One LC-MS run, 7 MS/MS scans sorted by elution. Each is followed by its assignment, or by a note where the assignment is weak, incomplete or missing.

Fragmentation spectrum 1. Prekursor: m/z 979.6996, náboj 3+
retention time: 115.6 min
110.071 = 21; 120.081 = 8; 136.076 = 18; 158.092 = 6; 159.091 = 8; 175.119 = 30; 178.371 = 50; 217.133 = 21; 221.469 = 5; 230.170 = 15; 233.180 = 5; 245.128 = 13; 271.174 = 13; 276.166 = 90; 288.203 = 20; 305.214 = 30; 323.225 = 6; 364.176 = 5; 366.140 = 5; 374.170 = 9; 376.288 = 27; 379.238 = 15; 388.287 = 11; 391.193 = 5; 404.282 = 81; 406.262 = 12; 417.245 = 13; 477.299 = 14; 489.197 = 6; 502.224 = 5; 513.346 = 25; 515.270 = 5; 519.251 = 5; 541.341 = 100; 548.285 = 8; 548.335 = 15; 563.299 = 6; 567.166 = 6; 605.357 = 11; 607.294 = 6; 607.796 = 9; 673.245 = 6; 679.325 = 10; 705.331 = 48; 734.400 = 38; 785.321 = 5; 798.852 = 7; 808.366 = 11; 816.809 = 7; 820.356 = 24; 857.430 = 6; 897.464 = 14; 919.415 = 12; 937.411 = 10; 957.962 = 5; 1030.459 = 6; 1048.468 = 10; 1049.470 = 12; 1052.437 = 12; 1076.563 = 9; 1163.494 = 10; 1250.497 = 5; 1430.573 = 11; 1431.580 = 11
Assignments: 175.119 y1 +R; 276.166 y2 +T; 391.193 y3 +D; 519.251 y4 +Q; 705.331 y5 +W; 820.356 y6 +D; 1048.468 y8 +EV; 1163.494 y9 +D; 404.282 b1 +(+304.21)-V; 541.341 b2 +H; 271.174 b2++; 515.270 b6++; 158.092 y1-NH3; 374.170 y3-NH3; 502.224 y4-NH3; 1030.459 y8-H2O; 607.294 b8-H3PO4++; 376.288 a1; 513.346 a2; 217.133 int(PF-CO); 245.128 int(PF); 489.197 int(PFED); 110.071 immonium H; 120.081 immonium F; 159.091 immonium W; 305.214 intact tag; 607.796 b8-H3PO4++ iso1; 1049.470 y8 iso1
Sequences that fit:
  (+304.21)-VHPFEDS(+79.97)DS(+79.97)S(+79.97)EDEVDWQDTR (very likely, 95%)
Molecular formula: C108[13C]7H169N28[15N]2O54P3 | Error: -0.6 ppm | Matched intensity: 60% | Precursor neutral mass: 2936.077 Da

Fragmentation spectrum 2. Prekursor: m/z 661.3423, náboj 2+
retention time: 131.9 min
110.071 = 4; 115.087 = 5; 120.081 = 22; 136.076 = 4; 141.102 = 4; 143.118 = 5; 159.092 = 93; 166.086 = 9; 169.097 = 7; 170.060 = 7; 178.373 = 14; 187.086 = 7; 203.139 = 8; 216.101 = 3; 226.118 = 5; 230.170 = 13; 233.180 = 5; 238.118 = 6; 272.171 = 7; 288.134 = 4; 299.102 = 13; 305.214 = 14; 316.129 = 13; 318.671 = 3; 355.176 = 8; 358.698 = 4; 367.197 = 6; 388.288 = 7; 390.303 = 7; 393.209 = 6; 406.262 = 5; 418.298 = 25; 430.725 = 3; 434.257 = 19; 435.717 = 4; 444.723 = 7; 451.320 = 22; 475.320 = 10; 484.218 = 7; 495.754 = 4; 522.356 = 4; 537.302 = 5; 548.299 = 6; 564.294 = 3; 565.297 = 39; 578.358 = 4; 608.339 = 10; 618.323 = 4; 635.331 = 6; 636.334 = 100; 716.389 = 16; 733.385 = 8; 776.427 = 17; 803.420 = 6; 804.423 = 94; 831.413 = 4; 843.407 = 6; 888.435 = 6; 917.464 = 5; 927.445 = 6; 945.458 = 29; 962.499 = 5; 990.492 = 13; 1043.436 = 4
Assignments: 203.139 y2 +AL; 888.435 y8; 434.257 b1 +(+304.21)-E; 565.297 b2 +M; 636.334 b3 +A; 733.385 b4 +P; 804.423 b5 +A; 618.323 b3-H2O; 406.262 a1; 537.302 a2; 608.339 a3; 776.427 a5; 141.102 int(AP-CO); 169.097 int(AP); 288.134 int(WE-CO); 316.129 int(WE); 355.176 int(PAW); 484.218 int(PAWE); 159.092 immonium W; 305.214 intact tag
Sequences that fit:
  (+304.21)-EMAPAWEAL (near certain, 99%)
Molecular formula: C54[13C]7H93N11[15N]2O17S | Error: -0.6 ppm | Matched intensity: 57% | Precursor neutral mass: 1320.670 Da

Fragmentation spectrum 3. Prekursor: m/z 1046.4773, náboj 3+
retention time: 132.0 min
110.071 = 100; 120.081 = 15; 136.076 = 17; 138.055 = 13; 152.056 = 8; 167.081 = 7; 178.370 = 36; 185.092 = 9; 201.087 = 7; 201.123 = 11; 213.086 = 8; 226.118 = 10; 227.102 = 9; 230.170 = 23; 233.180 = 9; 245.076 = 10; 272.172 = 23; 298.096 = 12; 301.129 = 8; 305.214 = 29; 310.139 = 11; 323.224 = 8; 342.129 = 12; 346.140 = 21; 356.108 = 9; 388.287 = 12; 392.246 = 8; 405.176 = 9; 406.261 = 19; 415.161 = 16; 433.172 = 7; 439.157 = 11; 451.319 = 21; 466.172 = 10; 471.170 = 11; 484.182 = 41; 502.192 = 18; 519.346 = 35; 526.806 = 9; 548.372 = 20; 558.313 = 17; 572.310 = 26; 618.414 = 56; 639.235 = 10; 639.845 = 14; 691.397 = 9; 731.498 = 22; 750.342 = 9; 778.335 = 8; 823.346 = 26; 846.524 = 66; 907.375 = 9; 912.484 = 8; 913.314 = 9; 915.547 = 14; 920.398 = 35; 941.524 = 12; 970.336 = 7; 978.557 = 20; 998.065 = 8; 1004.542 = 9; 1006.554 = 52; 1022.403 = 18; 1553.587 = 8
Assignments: 406.261 b1 +(+304.21)-T; 519.346 b2 +L; 618.414 b3 +V; 731.498 b4 +L; 846.524 b5 +D; 1006.554 b6 +C(+57.02); 572.310 b7++ +H; 978.557 a6; 342.129 int(PED); 439.157 int(GHED); 471.170 int(PEDE); 110.071 immonium H; 120.081 immonium F; 136.076 immonium Y; 305.214 intact tag
Sequences that fit:
  (+304.21)-TLVLDC(+57.02)HYPEDEIGHEDEAESDIF (very likely, 85%)
Molecular formula: C130[13C]7H202N30[15N]2O50S | Error: -1.4 ppm | Matched intensity: 43% | Precursor neutral mass: 3136.410 Da

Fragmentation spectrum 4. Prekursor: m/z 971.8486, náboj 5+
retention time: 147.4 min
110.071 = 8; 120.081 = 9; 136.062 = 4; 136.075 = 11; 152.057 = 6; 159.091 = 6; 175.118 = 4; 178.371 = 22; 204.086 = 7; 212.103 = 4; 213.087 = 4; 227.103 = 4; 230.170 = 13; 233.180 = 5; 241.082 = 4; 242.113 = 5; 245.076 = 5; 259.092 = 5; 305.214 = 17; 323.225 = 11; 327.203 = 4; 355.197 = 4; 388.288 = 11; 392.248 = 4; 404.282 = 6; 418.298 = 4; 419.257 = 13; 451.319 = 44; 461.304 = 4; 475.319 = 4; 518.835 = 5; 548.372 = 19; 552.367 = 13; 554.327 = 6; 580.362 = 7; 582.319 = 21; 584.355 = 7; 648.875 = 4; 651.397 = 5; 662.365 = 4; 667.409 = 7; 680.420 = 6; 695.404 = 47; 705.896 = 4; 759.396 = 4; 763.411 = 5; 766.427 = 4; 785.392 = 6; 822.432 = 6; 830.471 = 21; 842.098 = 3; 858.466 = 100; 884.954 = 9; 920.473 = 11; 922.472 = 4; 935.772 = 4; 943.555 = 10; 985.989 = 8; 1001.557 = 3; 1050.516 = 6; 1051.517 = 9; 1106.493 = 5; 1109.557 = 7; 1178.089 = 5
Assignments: 451.319 y1 +K(+304.21); 552.367 y2 +T; 680.420 y3 +Q; 1001.557 y6 +TGY; 518.835 b4++; 584.355 b5++ +M; 648.875 b6++ +E; 705.896 b7++ +N; 763.411 b8++ +D; 884.954 b10++ +QD; 920.473 b11++ +A; 985.989 b12++ +M; 1050.516 b13++ +E; 136.075 immonium Y; 305.214 intact tag
Sequences that fit:
  (+304.21)-K(+304.21)GELMENDQDAMEYS(+79.97)S(+79.97)EEEEVDLQTALTGYQTK(+304.21) via the M+1 peak (long shot, 20%)
  (+304.21)-K(+304.21)GELMENDQDAMEYSS(+79.97)EEEEVDLQT(+79.97)ALTGYQTK(+304.21) via the M+1 peak (long shot, 20%)
  (+304.21)-K(+304.21)GELMENDQDAMEYS(+79.97)SEEEEVDLQT(+79.97)ALTGYQTK(+304.21) via the M+1 peak (long shot, 15%)
  (+304.21)-K(+304.21)GELMENDQDAMEY(+79.97)SS(+79.97)EEEEVDLQTALTGYQTK(+304.21) via the M+1 peak (long shot, 5%)
Precursor neutral mass: 4854.207 Da (M+1 peak)

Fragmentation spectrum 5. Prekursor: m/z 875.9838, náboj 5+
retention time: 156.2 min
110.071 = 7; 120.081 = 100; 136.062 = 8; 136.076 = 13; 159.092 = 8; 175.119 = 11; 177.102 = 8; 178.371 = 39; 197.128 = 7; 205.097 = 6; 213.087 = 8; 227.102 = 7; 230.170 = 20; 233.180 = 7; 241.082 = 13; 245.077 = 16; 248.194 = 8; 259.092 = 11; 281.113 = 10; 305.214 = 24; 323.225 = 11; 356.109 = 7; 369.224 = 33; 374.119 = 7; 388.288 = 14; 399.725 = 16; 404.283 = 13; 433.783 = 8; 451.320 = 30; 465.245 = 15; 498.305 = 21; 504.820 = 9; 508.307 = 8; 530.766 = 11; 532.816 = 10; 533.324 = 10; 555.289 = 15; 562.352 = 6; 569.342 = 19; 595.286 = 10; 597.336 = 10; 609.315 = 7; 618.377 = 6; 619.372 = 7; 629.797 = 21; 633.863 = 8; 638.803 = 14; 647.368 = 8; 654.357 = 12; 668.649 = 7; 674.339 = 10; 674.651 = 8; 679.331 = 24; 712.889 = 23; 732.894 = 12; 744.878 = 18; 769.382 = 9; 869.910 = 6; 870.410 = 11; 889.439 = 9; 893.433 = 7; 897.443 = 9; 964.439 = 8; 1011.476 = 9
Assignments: 175.119 y1 +R; 369.224 y3 +PP; 555.289 y5 +GE; 654.357 y6 +V; 769.382 y7 +D; 897.443 y8 +Q; 399.725 b4++; 465.245 b5++ +M; 530.766 b6++ +M; 595.286 b7++ +E; 629.797 b8-H3PO4++; 679.331 b9-H3PO4++; 110.071 immonium H; 305.214 intact tag
Sequences that fit:
  (+304.21)-LNEHMMES(+79.97)VLISDS(+79.97)PNNSEGDVGDLGC(+57.02)LQDVGEPPR via the M+1 peak (long shot, 25%)
  (+304.21)-LNEHMMESVLIS(+79.97)DS(+79.97)PNNSEGDVGDLGC(+57.02)LQDVGEPPR via the M+1 peak (long shot, 25%)
  (+304.21)-LNEHMMESVLISDS(+79.97)PNNS(+79.97)EGDVGDLGC(+57.02)LQDVGEPPR via the M+1 peak (long shot, 20%)
  (+304.21)-LNEHMMES(+79.97)VLISDSPNNS(+79.97)EGDVGDLGC(+57.02)LQDVGEPPR via the M+1 peak (long shot, 5%)
Precursor neutral mass: 4374.883 Da (M+1 peak)

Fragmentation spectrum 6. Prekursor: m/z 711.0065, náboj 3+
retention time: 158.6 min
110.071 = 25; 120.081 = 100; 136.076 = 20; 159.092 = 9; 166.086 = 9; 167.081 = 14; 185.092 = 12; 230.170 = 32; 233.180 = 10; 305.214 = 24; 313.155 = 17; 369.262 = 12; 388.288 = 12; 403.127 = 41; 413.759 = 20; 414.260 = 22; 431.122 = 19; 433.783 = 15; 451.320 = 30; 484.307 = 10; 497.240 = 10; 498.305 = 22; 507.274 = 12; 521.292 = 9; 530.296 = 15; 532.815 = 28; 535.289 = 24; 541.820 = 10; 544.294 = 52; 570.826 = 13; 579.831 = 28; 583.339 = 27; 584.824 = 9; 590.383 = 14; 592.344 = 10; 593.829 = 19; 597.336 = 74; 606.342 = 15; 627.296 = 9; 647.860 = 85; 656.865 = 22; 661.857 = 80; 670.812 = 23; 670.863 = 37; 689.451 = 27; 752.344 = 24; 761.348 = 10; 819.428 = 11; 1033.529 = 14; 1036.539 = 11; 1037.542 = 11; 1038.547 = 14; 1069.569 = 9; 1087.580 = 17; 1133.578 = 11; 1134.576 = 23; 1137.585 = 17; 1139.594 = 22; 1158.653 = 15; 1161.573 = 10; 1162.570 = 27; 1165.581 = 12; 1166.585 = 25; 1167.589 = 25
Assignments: 166.086 y1 +F; 313.155 y2 +F; 497.240 y4 +PS; 507.274 b2 +(+304.21)-SD; 761.348 b11++; 819.428 b5-H2O; 752.344 b11-H2O++; 120.081 immonium F; 136.076 immonium Y; 305.214 intact tag
Sequences that fit:
  (+304.21)-SDSRSPGSISY(+79.97)LPSFF (long shot, 30%)
  (+304.21)-SDSRS(+79.97)PGSISYLPSFF (long shot, 15%)
  (+304.21)-SDSRSPGSIS(+79.97)YLPSFF (long shot, 10%)
  (+304.21)-SDSRSPGS(+79.97)ISYLPSFF (long shot, 5%)
Precursor neutral mass: 2129.998 Da

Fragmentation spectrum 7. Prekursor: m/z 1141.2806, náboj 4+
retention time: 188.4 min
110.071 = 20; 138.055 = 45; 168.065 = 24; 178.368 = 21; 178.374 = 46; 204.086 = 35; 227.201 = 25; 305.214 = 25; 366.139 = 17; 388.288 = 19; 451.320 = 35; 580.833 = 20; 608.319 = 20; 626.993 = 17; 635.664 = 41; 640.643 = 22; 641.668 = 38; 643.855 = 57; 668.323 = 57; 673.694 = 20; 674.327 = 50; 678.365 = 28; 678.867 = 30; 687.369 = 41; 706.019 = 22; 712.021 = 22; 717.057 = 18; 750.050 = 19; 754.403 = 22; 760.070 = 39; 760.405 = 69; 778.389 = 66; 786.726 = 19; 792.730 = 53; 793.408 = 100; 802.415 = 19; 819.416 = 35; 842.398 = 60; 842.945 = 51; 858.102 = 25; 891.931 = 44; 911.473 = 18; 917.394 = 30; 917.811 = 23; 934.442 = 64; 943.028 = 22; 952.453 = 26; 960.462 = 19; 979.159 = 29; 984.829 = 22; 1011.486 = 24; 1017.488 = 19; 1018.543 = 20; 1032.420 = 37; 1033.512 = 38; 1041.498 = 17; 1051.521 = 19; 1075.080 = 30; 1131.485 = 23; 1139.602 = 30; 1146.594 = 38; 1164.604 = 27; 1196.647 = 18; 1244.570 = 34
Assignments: 778.389 b5; 580.833 b8++ +LLR; 842.398 b13++; 891.931 b14++ +V; 960.462 b15++ +H; 640.643 b15+++; 674.327 b16+++ +T; 712.021 b17+++ +L; 792.730 b19+++ +LE; 1017.488 b25+++; 917.394 y5-H3PO4; 1032.420 y6-H3PO4; 1131.485 y7-H3PO4; 1244.570 y8-H3PO4; 643.855 b10-H3PO4++; 687.369 b11-H3PO4++; 793.408 b13-H3PO4++; 842.945 b14-H3PO4++; 911.473 b15-H3PO4++; 1018.543 b17-H3PO4++; 1075.080 b18-H3PO4++; 1139.602 b19-H3PO4++; 110.071 immonium H; 305.214 intact tag
Sequences that fit:
  (+304.21)-GEATDLLRGS(+79.97)SPDVHTLLEITEESDAVLVDK(+304.21)S(+79.97)DS(+79.97)D (toss-up, 45%)
  (+304.21)-GEATDLLRGSS(+79.97)PDVHTLLEITEESDAVLVDK(+304.21)S(+79.97)DS(+79.97)D (long shot, 25%)
  (+304.21)-GEATDLLRGS(+79.97)SPDVHTLLEITEES(+79.97)DAVLVDK(+304.21)S(+79.97)DSD (long shot, 5%)
  (+304.21)-GEATDLLRGS(+79.97)SPDVHTLLEITEES(+79.97)DAVLVDK(+304.21)SDS(+79.97)D (long shot, 5%)
Precursor neutral mass: 4561.093 Da

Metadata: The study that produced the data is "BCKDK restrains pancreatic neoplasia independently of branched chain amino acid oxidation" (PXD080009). Sample origin: Mus musculus. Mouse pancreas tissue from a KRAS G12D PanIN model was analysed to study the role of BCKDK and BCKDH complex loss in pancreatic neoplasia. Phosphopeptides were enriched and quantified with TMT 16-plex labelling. Sample details: material: pancreas tissue; extract: phosphopeptide enrichment (Fe-NTA). Digest: trypsin. Note that the data were acquired on Orbitrap Fusion Lumos with HCD fragmentation.